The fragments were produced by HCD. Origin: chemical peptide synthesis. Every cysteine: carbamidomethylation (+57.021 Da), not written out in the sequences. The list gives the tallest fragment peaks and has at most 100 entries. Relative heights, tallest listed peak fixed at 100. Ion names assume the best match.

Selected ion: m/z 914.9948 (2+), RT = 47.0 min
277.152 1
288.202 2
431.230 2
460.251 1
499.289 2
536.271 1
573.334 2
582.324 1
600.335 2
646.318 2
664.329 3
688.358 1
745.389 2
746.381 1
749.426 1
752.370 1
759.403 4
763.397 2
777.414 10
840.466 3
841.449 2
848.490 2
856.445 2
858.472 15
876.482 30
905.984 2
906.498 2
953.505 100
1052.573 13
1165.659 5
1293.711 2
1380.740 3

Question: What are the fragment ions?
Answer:
mz,ion
288.202,y2 +LR
460.251,y4 +GD
573.334,y5 +I
688.358,y6 +D
759.403,y7 +A
856.445,y8 +P
953.505,y9 +P
1052.573,y10 +V
1165.659,y11 +L
1293.711,y12 +Q
1380.740,y13 +S
277.152,b2 +YL
536.271,b5 +TAS
664.329,b6 +Q
777.414,b7 +L
876.482,b8 +V
431.230,b4-H2O
646.318,b6-H2O
858.472,b8-H2O
848.490,a8
905.984,precursor-H2O 2+

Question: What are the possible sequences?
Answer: YLTASQLVPPADIGDLR
Estimated confidence: 0.99